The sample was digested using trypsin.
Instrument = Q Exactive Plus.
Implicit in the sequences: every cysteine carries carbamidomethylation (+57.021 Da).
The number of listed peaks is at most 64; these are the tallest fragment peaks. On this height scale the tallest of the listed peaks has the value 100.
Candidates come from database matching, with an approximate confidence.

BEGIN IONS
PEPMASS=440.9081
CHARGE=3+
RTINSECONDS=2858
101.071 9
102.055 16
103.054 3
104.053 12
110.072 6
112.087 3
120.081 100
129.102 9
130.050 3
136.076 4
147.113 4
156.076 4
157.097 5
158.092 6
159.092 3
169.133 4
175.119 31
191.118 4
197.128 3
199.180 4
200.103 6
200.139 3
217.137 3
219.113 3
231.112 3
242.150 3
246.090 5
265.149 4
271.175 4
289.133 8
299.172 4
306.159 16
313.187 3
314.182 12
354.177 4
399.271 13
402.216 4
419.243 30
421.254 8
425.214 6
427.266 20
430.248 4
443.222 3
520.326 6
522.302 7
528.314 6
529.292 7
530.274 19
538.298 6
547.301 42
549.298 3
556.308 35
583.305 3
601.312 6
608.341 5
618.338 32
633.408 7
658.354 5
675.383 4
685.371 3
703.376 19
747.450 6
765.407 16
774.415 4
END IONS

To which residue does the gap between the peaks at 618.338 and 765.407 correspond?
Gap: 147.069 | Match: phenylalanine (F) | Residue mass: 147.068

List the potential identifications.
KGGAIEFAQLMR
Confidence: 99%

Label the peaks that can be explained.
{"101.071": "Imm-Q", "102.055": "Imm-E", "104.053": "Imm-M", "112.087": "Imm-R-NH3", "120.081": "Imm-F", "158.092": "y1-NH3", "175.119": "y1", "191.118": "int. FA-CO", "200.103": "int. AQ", "219.113": "int. FA", "242.150": "int. QL", "289.133": "y2-NH3", "299.172": "int. GGAI", "306.159": "y2", "313.187": "int. AQL", "314.182": "b4", "399.271": "a5", "402.216": "y3-NH3", "419.243": "y3", "427.266": "b5", "443.222": "b9-NH3++", "528.314": "a6", "529.292": "y4-H2O", "530.274": "y4-NH3", "538.298": "b6-H2O", "547.301": "y4", "556.308": "b6", "601.312": "y5-NH3", "618.338": "y5", "675.383": "a7", "685.371": "b7-H2O", "703.376": "b7", "765.407": "y6", "774.415": "b8"}

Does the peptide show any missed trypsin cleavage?
Yes, 1; the enzyme did not cut after K1.